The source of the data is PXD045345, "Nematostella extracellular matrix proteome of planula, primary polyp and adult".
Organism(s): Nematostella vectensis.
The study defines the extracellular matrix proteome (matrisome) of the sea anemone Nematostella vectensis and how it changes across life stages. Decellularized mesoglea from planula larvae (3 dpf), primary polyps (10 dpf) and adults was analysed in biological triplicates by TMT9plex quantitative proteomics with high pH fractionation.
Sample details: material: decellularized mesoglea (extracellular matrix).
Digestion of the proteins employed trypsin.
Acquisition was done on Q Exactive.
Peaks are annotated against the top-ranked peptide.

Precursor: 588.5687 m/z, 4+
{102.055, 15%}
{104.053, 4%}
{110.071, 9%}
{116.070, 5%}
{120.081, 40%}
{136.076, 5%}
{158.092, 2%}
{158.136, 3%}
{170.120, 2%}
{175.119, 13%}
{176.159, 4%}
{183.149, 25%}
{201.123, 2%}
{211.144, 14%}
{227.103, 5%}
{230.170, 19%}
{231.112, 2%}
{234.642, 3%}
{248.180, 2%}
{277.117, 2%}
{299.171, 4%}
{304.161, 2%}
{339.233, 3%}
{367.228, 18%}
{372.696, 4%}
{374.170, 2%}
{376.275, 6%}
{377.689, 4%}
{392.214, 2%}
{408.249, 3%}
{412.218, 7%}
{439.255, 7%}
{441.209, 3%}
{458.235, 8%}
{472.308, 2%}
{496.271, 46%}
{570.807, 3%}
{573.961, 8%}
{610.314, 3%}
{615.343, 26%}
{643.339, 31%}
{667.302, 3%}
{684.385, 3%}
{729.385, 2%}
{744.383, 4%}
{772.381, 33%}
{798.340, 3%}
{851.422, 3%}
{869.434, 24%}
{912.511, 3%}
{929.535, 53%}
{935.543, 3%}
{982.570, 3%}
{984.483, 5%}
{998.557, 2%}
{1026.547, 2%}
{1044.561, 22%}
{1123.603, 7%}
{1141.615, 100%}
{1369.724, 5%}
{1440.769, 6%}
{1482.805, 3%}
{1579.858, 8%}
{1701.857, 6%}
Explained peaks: y8 (1141.615) | y6 (929.535) | b2 (496.271) | imm(F) (120.081) | b4 (772.381) | b3 (643.339) | a3 (615.343) | internal PL-CO (183.149) | b5 (869.434) | y7 (1044.561) | intact tag (230.170) | b1 (367.228) | imm(E) (102.055) | internal PL (211.144) | y1 (175.119) | imm(H) (110.071) | y4 (458.235) | y12 (1579.858) | y8-H2O (1123.603) | internal PLLD (439.255) | y10 (1369.724) | internal EP (227.103) | b4-H2O++ (377.689) | a4 (744.383) | internal PDNK[TMT6plex] (684.385) | y11 (1482.805) | a1 (339.233) | y5++ (408.249) | b5-H2O (851.422) | y4-NH3 (441.209) | y6-NH3 (912.511) | y1-NH3 (158.092) | y7-H2O (1026.547) | internal FEP (374.170) | internal EF (277.117) | internal NK[TMT6plex] (472.308) | y2 (304.161)
Likeliest peptide: [TMT6plex]-HEFEPLLDPDNK[TMT6plex]PGER
Assignment confidence: 0.99
PTMs: a TMT 6/10/11-plex tag on the N-terminus and a TMT 6/10/11-plex tag on K12; Share of listed intensity explained: 85%; Bond coverage: 13 of 15; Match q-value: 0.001; Protein: UspA domain-containing protein (NEMVEDRAFT_v1g242155, A7S1B4); Neutral mass: 2350.246 Da; Order not fixed by the main ion series: L7-D8, P13-G14